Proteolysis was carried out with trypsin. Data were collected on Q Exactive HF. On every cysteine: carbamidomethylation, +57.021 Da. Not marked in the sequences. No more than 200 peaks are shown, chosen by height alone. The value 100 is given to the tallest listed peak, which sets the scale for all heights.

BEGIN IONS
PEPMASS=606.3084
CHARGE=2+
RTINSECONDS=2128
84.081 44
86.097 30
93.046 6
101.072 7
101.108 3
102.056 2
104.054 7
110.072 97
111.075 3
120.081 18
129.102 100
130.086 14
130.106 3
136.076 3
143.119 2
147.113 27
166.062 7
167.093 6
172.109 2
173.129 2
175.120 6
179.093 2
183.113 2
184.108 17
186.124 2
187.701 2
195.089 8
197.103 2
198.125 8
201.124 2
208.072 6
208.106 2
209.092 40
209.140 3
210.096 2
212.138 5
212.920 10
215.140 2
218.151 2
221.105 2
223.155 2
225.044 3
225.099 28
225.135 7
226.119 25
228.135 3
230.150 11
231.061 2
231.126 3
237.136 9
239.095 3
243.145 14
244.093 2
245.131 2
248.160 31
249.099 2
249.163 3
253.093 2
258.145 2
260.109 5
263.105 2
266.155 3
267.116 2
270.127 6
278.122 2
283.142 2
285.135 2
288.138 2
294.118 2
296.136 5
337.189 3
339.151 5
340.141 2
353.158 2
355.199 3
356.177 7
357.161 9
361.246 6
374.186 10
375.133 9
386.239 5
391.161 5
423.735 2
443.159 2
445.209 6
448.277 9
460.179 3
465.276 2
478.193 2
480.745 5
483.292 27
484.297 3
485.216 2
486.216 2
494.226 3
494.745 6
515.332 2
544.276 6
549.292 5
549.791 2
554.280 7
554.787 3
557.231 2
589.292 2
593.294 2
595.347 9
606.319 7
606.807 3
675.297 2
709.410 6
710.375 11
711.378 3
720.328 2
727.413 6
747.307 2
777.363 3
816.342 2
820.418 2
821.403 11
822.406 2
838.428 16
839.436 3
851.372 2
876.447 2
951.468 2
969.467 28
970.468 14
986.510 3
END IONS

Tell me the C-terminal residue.
K, lysine.

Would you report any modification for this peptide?
No, nothing to report.

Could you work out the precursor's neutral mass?
Using (m/z − 1.00728) × 2, the mass is 1210.602 Da.

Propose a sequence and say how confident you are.
- NKMQDFSITK | firm

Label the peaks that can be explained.
129.10 y1-H2O, 84.08 imm K-NH3, 248.16 y2, 86.10 imm L/I, 969.47 y8, 147.11 y1, 226.12 b2-NH3, 120.08 imm F, 838.43 y7, 130.09 y1-NH3, 243.15 b2, 970.47 y8 isotope, 230.15 y2-H2O, 710.38 y6, 821.40 y7-NH3, 374.19 b3, 375.13 MQD internal, 357.16 b3-NH3, 448.28 y4, 595.35 y5, 225.14 b2-H2O, 356.18 b3-H2O, 104.05 imm M, 101.07 imm Q, 361.25 y3, 549.29 y9++, 391.16 QDF internal, 711.38 y6 isotope, 249.16 y2 isotope, 839.44 y7 isotope, 101.11 imm K, 130.11 y1-H2O isotope, 747.31 b6-NH3, 820.42 y7-H2O, 822.41 y7-NH3 isotope, 478.19 QDFS internal, 851.37 b7, 485.22 b4-NH3, 951.47 y8-H2O, 549.79 y9++ isotope
Probable second peptide in the scan: SHAGMPFPPAAK, charge 2, m/z 605.81; its peaks: 218.15 y2, 225.10 b2, 296.14 b3, 353.16 b4, 386.24 y4, 483.29 y5, 727.41 y7, 986.51 y10